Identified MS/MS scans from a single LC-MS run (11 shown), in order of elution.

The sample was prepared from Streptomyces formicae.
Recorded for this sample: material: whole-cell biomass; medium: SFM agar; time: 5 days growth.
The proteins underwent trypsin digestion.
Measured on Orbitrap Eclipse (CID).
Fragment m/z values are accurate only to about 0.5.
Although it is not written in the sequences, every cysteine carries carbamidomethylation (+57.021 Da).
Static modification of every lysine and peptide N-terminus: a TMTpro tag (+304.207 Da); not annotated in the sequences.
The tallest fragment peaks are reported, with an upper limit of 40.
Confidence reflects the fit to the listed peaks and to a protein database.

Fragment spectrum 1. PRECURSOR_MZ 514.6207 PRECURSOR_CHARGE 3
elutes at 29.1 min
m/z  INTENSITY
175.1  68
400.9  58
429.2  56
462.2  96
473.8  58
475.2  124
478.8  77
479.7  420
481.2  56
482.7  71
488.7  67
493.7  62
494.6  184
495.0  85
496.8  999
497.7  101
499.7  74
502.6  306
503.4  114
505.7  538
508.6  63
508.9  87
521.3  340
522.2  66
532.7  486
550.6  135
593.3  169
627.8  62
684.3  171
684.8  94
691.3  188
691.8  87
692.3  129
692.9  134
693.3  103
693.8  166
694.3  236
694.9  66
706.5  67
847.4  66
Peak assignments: 175.1 y1; 475.2 b6^2; 508.9 prec-H2O^3; 521.3 b2; 522.2 b2 13C; 593.3 y5; 627.8 b9^2; 684.3 b10^2
Proposed peptide: TDSANRPAHLR [high]
Formula: C58[13C]7H109N21[15N]2O20; Precursor error: +0.5 ppm; Protein: Transcriptional regulator (KY5_7373c, A0A291QL18)

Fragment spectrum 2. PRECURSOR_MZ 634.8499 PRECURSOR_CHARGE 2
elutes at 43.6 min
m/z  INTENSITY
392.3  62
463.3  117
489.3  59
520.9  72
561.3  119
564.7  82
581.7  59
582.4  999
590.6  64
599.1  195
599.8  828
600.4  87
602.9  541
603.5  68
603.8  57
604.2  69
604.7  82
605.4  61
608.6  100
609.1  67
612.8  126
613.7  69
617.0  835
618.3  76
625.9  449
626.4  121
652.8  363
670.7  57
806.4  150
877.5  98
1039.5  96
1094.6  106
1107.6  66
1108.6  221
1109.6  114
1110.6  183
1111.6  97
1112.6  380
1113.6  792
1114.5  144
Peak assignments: 392.3 b1; 463.3 b2; 625.9 prec-H2O^2; 806.4 y7; 877.5 y8; 1094.6 b8
Proposed peptide: SAPGNYTVR [high]
Formula: C49[13C]7H90N14[15N]2O17; Precursor error: +0.6 ppm; Protein: Peptidoglycan-binding protein (KY5_1652c, A0A291Q4H4)

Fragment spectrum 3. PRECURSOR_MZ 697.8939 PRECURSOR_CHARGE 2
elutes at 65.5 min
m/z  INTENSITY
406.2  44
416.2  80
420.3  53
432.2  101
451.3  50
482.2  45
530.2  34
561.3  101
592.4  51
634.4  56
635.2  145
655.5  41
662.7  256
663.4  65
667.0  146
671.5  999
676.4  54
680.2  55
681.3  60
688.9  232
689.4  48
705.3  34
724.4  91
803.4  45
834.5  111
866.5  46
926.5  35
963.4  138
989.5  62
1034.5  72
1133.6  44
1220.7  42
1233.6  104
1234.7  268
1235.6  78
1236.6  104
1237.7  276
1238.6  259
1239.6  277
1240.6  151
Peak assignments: 406.2 b1; 432.2 y4; 561.3 y5; 592.4 b3; 688.9 prec-H2O^2; 705.3 b4; 803.4 y7; 834.5 b5; 963.4 b6; 989.5 y9; 1034.5 b7; 1133.6 b8; 1220.7 b9
Proposed peptide: TSVLEEAVSR [very high]
Formula: C53[13C]7H104N14[15N]2O21; Precursor error: -0.4 ppm; Protein: Probable N-succinyldiaminopimelate aminotransferase DapC (KY5_4247c, A0A291QCT9)

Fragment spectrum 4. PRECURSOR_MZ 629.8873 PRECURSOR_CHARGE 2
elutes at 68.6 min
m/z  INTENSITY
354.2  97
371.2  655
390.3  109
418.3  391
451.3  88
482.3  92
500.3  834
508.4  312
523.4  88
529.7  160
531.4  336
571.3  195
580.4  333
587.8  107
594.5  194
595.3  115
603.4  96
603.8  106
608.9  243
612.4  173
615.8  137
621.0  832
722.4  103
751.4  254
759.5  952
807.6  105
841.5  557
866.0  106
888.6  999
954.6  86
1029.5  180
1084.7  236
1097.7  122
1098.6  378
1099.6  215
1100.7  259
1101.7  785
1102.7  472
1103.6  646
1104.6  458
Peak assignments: 354.2 y3-NH3; 371.2 y3; 390.3 a1; 418.3 b1; 482.3 y4-H2O; 500.3 y4; 531.4 b2; 612.4 b3-H2O or y5-NH3; 621.0 prec-H2O^2; 759.5 b4; 841.5 y7; 888.6 b5; 1084.7 b7
Proposed peptide: ILVEEPVR [very high]
Formula: C51[13C]7H100N12[15N]2O16; Precursor error: -1.3 ppm; Protein: 5-carboxymethyl-2-hydroxymuconate semialdehyde dehydrogenase (KY5_2590c, A0A291Q7U1)

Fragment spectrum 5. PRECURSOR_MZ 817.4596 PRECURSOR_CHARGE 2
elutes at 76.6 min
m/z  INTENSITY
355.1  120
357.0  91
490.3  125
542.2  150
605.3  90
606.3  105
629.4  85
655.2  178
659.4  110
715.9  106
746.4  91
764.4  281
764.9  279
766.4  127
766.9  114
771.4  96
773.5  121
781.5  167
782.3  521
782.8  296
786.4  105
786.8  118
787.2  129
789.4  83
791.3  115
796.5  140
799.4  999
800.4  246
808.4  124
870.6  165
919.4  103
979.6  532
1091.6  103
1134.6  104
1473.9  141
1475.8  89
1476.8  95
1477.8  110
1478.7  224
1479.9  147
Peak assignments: 629.4 y5; 746.4 b4-H2O; 764.4 b4; 771.4 y7; 808.4 prec-H2O^2; 870.6 y8; 1134.6 b8
Proposed peptide: SEQDVAAELVLR [high]
Formula: C64[13C]7H121N17[15N]2O24; Precursor error: +2.4 ppm; Protein: allantoinase (KY5_6613, A0A291QIU8)

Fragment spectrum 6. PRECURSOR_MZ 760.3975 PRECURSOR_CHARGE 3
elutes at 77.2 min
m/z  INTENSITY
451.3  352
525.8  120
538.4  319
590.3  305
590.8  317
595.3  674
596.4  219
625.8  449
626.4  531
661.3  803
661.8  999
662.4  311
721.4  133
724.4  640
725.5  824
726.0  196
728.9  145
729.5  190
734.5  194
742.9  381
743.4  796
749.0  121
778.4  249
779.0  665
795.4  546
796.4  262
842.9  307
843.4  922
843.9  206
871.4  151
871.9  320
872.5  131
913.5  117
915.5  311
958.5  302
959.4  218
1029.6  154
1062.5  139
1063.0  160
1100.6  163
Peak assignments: 451.3 y1; 525.8 b5^2; 538.4 y2; 590.3 b6^2; 595.3 y3; 596.4 y3 13C; 625.8 b7^2; 661.8 b8^2; 724.4 y4; 742.9 b9^2; 778.4 b10^2 or y5-NH3; 795.4 y5; 796.4 y5 13C; 843.4 b11^2; 871.9 b12^2; 913.5 b4; 958.5 y6; 959.4 y6 13C; 1029.6 y7; 1100.6 y8
Proposed peptide: FWQFHEAAYAEGSK [very high]
Formula: C95[13C]14H153N21[15N]4O28; Precursor error: +1.7 ppm; Protein: Thioredoxin domain-containing protein (KY5_3878c, A0A291QBL1)

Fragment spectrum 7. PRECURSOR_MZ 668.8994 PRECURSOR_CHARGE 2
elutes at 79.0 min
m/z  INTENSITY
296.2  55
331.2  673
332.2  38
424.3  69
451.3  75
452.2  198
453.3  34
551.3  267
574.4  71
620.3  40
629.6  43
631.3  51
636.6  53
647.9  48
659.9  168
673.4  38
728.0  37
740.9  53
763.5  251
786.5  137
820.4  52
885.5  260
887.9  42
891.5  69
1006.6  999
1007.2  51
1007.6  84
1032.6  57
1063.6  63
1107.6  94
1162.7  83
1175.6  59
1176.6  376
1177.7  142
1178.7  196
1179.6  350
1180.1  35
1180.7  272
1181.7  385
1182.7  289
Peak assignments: 331.2 y3; 424.3 a1; 452.2 b1; 453.3 b1 13C; 551.3 b2; 574.4 y6; 636.6 a3; 659.9 prec-H2O^2; 673.4 y7; 763.5 b4; 786.5 y8; 820.4 b5; 885.5 y9; 891.5 b6; 1006.6 b7; 1063.6 b8; 1162.7 b9
Proposed peptide: FVLVGADGVR [very high]
Formula: C55[13C]7H102N14[15N]2O16; Precursor error: +0.5 ppm; Protein: Helicase-like (KY5_6034, A0A291QHH6)

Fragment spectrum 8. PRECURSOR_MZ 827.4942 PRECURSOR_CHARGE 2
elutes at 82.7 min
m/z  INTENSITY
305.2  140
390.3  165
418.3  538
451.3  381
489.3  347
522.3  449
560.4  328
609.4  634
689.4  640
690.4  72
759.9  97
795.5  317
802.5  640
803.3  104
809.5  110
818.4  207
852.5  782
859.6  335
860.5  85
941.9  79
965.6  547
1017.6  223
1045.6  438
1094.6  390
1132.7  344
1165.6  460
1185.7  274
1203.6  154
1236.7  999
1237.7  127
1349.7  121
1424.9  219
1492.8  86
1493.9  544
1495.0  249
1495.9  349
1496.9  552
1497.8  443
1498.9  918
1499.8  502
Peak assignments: 390.3 a1; 418.3 b1; 451.3 y1; 489.3 b2; 522.3 y2; 560.4 b3; 609.4 y3; 689.4 b4; 690.4 b4 13C; 795.5 y4; 802.5 b5; 818.4 prec-H2O^2; 852.5 y5; 859.6 b6; 860.5 b6 13C; 965.6 y6; 1017.6 a7; 1045.6 b7; 1094.6 y7; 1132.7 b8; 1165.6 y8; 1185.7 b9-H2O; 1203.6 b9; 1236.7 y9; 1237.7 y9 13C
Proposed peptide: IAAELGWSAK [very high]
Formula: C64[13C]14H126N14[15N]4O20; Precursor error: -0.5 ppm; Protein: UDP-glucose 4-epimerase (KY5_3152, A0A291Q8P1)

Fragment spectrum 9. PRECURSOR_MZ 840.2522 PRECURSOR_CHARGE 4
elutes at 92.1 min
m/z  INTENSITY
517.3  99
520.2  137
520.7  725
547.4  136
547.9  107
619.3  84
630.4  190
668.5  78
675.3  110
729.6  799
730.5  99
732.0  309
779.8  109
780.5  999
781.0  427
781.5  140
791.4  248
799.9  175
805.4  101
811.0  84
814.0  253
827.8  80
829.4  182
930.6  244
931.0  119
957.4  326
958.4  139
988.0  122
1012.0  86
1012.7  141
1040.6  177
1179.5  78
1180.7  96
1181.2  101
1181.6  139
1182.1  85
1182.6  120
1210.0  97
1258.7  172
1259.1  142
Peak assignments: 517.3 b2; 547.4 y4^2; 630.4 b3; 668.5 b10^2; 675.3 y13^3; 729.6 b4; 730.5 b4 13C; 732.0 y15^3 or y8^2; 780.5 y9^2; 827.8 b13-NH3^2; 930.6 y12^2; 1012.0 y13^2; 1040.6 y14^2; 1180.7 y5; 1181.6 b20^2; 1210.0 y17^2; 1258.7 y18^2
Proposed peptide: VLIVIPPELGYGDQPPQGSPIKK [very high]
Formula: C138[13C]21H260N30[15N]6O41; Precursor error: -2.9 ppm; Protein: peptidylprolyl isomerase (KY5_1441c, A0A291Q428)

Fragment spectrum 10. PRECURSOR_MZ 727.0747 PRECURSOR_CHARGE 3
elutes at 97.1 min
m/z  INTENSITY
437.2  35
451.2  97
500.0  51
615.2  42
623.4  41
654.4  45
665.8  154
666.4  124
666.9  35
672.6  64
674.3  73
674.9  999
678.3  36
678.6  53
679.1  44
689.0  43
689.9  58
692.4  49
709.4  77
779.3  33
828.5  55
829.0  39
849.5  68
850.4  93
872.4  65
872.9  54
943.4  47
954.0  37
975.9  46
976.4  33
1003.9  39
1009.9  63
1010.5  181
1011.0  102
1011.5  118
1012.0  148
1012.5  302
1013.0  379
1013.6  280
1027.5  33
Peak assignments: 437.2 y3; 623.4 y5; 665.8 b6^2; 849.5 y7; 850.4 b2-H2O
Proposed peptide: MKEAFDLLGEYVR [high]
Formula: C87[13C]14H161N19[15N]4O27S; Precursor error: +0.9 ppm; Protein: Xylose isomerase (xylA, A0A291Q1V4)

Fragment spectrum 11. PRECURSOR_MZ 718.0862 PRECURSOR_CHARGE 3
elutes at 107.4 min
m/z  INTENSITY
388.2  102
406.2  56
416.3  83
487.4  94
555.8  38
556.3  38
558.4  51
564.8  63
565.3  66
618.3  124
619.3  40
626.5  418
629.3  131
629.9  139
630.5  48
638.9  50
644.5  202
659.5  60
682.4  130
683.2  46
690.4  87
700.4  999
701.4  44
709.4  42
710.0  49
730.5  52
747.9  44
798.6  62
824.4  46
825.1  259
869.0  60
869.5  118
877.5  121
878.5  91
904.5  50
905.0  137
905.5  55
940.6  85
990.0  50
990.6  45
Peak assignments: 406.2 b1; 416.3 y4; 487.4 y5; 558.4 y6; 618.3 b3; 619.3 b3 13C; 629.3 b9-H2O^2; 659.5 y7; 700.4 b4-NH3; 701.4 b4-NH3 13C; 730.5 y8; 869.0 b14^2; 877.5 y9; 905.0 b15^2
Proposed peptide: TVLVPVNTFFATAAAAVR [high]
Formula: C94[13C]7H163N23[15N]2O26; Precursor error: -0.4 ppm; Protein: Aminotransferase, DegT family (KY5_6967c, A0A291QKK9)